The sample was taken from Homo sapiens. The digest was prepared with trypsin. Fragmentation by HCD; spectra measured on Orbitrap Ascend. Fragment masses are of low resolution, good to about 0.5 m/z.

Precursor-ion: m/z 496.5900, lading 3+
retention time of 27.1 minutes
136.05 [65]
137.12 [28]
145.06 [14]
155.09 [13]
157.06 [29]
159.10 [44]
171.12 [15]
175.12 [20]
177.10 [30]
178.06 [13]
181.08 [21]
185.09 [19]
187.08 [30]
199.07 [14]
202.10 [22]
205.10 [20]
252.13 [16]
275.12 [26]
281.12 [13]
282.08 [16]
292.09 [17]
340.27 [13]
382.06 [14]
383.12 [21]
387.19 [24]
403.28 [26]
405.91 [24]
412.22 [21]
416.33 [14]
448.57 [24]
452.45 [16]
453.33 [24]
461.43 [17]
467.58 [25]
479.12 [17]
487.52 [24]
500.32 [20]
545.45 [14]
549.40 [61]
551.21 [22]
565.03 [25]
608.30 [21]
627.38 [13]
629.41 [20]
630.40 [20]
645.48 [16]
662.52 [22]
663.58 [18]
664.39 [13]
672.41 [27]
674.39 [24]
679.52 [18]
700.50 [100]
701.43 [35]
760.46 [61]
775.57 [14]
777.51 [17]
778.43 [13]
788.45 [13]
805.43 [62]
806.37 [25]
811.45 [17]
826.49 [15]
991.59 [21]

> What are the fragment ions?
185.09 = y1 +R[Label:13C(6)15N(4)], 412.22 = y3 +NL, 549.40 = y4 +H, 662.52 = y5 +I, 775.57 = y6 +L, 991.59 = y8 +SE, 565.03 = y9²⁺ +H, 608.30 = y10²⁺ +S, 672.41 = y12²⁺ +GA, 145.06 = b2 +SG, 202.10 = b3 +G, 826.49 = b9, 479.12 = b6-H2O

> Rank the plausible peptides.
SGGASHSELIHNLR[Label:13C(6)15N(4)] [high]

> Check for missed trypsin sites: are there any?
None.

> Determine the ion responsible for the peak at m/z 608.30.
The peak at m/z 608.30 comes from y10²⁺, that is, the last 10 residues (SHSELIHNLR), charge 2+.

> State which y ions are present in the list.
y1, y3, y4, y5, y6, y8, y9, y10 and y12.